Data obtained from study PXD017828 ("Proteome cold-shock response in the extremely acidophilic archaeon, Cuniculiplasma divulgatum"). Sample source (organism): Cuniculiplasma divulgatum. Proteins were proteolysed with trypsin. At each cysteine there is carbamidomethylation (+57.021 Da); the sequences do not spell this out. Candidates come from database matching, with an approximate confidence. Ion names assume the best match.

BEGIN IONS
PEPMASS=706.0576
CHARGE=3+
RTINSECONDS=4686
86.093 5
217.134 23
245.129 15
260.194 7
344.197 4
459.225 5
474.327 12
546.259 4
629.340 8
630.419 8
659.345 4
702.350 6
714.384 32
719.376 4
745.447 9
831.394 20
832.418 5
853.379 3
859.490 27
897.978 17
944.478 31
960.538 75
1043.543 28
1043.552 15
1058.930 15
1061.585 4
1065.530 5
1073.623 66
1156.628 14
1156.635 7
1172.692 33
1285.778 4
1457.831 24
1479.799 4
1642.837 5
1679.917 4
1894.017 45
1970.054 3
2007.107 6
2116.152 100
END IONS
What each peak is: 260.194 -> y2 +LK | 474.327 -> y4 +TI | 630.419 -> y6 +GV | 745.447 -> y7 +D | 859.490 -> y8 +N | 960.538 -> y9 +T | 1073.623 -> y10 +I | 1172.692 -> y11 +V | 1285.778 -> y12 +I | 1457.831 -> y14 +GD | 245.129 -> b2 +ML | 344.197 -> b3 +V | 459.225 -> b4 +D | 546.259 -> b5 +S | 659.345 -> b6 +L | 831.394 -> b8 +GD | 944.478 -> b9 +I | 1043.543 -> b10 +V | 1156.628 -> b11 +I | 1642.837 -> b16 | 1970.054 -> b19 +TIL | 217.134 -> a2 | 2116.152 -> precursor
Shortlist: {"MLVDSLGDIVITNDGVTILK": "99%"}
Molecular formula: C93H162N22O31S | Mass error: +0.6 ppm | Bond coverage: 15 of 19 | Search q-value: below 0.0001 | Order taken from the database: M1-L2, G7-D8, G15-V16, T17-I18